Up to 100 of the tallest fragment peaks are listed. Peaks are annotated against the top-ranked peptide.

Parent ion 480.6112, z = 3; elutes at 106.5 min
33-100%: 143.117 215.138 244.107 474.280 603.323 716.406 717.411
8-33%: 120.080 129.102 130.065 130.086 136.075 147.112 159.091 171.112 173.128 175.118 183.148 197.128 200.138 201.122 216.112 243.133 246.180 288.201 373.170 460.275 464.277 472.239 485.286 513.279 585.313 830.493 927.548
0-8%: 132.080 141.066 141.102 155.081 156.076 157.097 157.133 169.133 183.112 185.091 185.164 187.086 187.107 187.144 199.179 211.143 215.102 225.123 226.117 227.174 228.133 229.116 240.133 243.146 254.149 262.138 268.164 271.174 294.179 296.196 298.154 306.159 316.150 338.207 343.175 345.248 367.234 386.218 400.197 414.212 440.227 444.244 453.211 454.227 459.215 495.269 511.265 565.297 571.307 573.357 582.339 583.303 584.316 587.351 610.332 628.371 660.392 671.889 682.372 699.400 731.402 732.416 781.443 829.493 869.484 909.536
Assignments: 147.112 y1 +K | 246.180 y2 +V | 345.248 y3 +V | 173.128 y3++ | 460.275 y4 +D | 573.357 y5 +L | 660.392 y6 +S | 717.411 y7 +G | 830.493 y8 +I | 927.548 y9 +P | 464.277 y9++ | 171.112 b2 +GI | 228.133 b3 +G | 414.212 b4 +W | 513.279 b5 +V | 610.332 b6 +P | 129.102 y1-H2O | 130.086 y1-NH3 | 699.400 y7-H2O | 909.536 y9-H2O | 495.269 b5-H2O | 143.117 a2 | 200.138 a3 | 386.218 a4 | 485.286 a5 | 582.339 a6 | 268.164 PIG internal | 316.150 SLD internal | 343.175 GWV internal | 367.234 VPIG internal | 373.170 GSLD internal | 440.227 GWVP internal | 583.303 PIGSLD internal | 159.091 Imm-W
Top candidate: GIGWVPIGSLDVVK
Assignment confidence: 99%
Modified residues: none | Theoretical neutral mass: 1438.8184 Da | Mass error: -4.6 ppm | Matched intensity: 44% | Bonds covered: 12 of 13 | From protein: Nebulin (Neb, A0A571BF58) | Precursor neutral mass: 1438.812 Da

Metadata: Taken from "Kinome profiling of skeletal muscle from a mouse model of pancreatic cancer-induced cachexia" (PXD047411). Sample origin: Mus musculus. Sample conditions: strain: C57BL/6J; material: quadriceps muscle; extract: multiplexed kinase inhibitor bead enrichment. Protein digestion was performed with trypsin. Tandem mass spectra were obtained on Q Exactive HF by means of HCD fragmentation.